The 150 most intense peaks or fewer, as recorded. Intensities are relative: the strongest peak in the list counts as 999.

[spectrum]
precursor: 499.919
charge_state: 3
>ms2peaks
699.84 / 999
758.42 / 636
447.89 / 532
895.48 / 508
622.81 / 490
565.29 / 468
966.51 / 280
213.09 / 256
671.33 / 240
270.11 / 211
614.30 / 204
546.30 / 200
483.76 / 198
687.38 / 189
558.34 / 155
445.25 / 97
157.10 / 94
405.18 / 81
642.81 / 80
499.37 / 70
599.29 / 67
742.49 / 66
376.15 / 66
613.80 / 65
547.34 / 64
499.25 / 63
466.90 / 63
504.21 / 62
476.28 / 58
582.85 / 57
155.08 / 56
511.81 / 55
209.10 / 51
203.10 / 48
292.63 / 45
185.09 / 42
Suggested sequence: VGPDYAHAEARKSP 99%
Cleavages seen: 10 of 13 | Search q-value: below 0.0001
Ions assigned: 155.08 (internal GP), 157.10 (b2), 185.09 (y2-18), 203.10 (y2), 209.10 (internal AH), 213.09 (internal PD), 270.11 (internal GPD), 376.15 (internal PDY), 447.89 (y12^3), 466.90 (y13^3), 483.76 (y9^2), 558.34 (y5), 565.29 (y10^2), 613.80 (y11-18^2), 622.81 (y11^2), 671.33 (y12^2), 687.38 (y6), 699.84 (y13^2), 758.42 (y7), 895.48 (y8), 966.51 (y9)

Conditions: Protease digestion: not performed. MS used: Q Exactive.